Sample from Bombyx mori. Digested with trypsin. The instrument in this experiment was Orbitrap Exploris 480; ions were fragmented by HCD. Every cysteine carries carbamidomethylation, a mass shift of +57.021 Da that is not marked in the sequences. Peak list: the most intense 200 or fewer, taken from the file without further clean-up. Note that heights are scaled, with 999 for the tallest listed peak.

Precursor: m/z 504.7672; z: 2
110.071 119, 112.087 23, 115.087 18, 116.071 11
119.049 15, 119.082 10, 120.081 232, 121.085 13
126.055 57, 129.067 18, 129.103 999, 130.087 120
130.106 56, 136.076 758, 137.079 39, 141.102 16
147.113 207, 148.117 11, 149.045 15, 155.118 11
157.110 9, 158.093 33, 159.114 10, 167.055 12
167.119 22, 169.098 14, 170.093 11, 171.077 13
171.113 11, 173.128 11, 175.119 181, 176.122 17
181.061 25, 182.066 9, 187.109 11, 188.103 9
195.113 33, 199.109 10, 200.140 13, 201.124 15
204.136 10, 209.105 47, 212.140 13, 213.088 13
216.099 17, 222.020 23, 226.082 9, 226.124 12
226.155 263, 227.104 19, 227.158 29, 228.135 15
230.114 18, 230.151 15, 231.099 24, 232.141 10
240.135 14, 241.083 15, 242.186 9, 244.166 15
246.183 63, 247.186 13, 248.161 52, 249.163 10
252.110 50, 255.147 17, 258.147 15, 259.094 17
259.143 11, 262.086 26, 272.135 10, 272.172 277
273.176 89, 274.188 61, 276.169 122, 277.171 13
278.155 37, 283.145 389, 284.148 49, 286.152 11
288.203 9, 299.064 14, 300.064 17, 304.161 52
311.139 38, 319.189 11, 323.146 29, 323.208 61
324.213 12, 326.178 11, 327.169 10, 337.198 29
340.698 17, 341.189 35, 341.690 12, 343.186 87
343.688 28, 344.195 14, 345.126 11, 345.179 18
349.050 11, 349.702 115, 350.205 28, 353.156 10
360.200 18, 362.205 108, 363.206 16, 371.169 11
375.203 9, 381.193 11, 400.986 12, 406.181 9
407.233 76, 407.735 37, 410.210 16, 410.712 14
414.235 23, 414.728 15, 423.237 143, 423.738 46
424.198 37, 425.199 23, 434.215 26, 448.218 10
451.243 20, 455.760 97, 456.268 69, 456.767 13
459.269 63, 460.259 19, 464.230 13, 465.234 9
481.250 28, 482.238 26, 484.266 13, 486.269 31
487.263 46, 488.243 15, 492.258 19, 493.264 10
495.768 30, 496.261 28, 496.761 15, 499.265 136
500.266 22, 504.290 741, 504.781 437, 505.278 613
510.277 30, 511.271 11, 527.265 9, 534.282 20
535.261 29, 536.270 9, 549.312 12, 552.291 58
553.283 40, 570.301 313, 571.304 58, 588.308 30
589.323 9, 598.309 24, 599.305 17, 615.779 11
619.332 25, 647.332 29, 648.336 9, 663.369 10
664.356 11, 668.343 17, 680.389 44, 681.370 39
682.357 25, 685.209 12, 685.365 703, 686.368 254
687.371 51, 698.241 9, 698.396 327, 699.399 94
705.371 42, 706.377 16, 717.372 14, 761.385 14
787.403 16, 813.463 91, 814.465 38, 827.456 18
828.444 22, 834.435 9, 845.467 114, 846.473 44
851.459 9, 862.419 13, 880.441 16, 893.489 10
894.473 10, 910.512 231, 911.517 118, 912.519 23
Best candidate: YFKAHNTK
Confidence: 0.99
Monoisotopic mass: 1007.5189 Da
Mass error: +1.0 ppm
Bond coverage: 7 of 7
Termini: one end was not made by the enzyme
Order not fixed by the main ion series: none
What each peak is: y1-H2O = 129.103; immonium Y = 136.076; a2 = 283.145; y6 = 698.396; y5 = 570.301; immonium F = 120.081; y1 = 147.113; y7²⁺ = 423.237; y4 = 499.265; internal-FK = 276.169; y1-NH3 = 130.087; immonium H = 110.071; y6²⁺ = 349.702; y7 = 845.467; y3 = 362.205; y6 iso1 = 699.399; y5 iso1 = 571.304; y5-H2O = 552.291; y1-H2O iso1 = 130.106; y2 = 248.161; internal-HN = 252.110; a2 iso1 = 284.148; internal-AH = 209.105; y7²⁺ iso1 = 423.738; y6-H2O = 680.389; y7 iso1 = 846.473; immonium Y iso1 = 137.079; y6-NH3 = 681.370; b2 = 311.139; internal-AHNT = 424.198; y6-NH3²⁺ = 341.189; b4 = 510.277; parent-H2O²⁺ = 495.768; b5 = 647.332; internal-KAH = 337.198; internal-AHN = 323.146; y4-H2O = 481.250; y6²⁺ iso1 = 350.205; y4-NH3 = 482.238; y7-H2O²⁺ = 414.235; internal-AHNT iso1 = 425.199; y4 iso1 = 500.266; y7-NH3 = 828.444; internal-KAHN = 451.243; b4-H2O = 492.258; y7-H2O = 827.456; y3-NH3 = 345.179; y6-H2O²⁺ = 340.698; internal-NT = 216.099; y3 iso1 = 363.206; y2-H2O = 230.151; y3-H2O = 344.195; immonium F iso1 = 121.085; internal-FKAH = 484.266; internal-FK iso1 = 277.171; internal-KA = 200.140; b7 = 862.419; y6-NH3²⁺ iso1 = 341.690; y1 iso1 = 148.117; b6²⁺ = 381.193; internal-HNT = 353.156; b4-H2O iso1 = 493.264; y2 iso1 = 249.163; internal-NT-CO = 188.103; b5 iso1 = 648.336